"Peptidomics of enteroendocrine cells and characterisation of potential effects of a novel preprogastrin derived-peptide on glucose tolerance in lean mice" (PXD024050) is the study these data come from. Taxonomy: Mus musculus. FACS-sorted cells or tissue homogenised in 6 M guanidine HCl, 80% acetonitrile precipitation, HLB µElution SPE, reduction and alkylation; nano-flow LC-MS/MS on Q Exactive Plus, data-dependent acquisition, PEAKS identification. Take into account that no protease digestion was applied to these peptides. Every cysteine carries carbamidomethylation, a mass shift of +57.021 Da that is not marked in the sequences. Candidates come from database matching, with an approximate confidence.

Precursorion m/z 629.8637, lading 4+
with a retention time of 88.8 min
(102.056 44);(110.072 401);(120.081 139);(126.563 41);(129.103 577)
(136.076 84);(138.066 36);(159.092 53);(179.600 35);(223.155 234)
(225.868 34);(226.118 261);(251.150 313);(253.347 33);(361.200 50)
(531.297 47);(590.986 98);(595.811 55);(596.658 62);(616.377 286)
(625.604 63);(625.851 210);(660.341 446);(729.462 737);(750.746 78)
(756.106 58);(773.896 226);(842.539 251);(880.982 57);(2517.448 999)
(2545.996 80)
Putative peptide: HLQLAIRNDEELNKLLGRVTIA (90%)
Calculated mass: 2515.4235 Da
Share of listed intensity explained: 54%
Bonds covered: 8 of 21
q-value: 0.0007
Observed mass: 2515.426 Da
Residues the ladder does not order: H1-L2, Q3-D9, L12-N13, G17-A22
Peak annotations: y6+ = 616.377; y7+ = 729.462; y8+ = 842.539; y20+++ = 756.106; b2+ = 251.150; b9++ = 531.297; b10++ = 595.811; b11++ = 660.341; b13++ = 773.896; b15+++ = 596.658; b3-H2O+ = 361.200; a2+ = 223.155; prec-NH3++++ = 625.604; immonium E = 102.056; immonium H = 110.072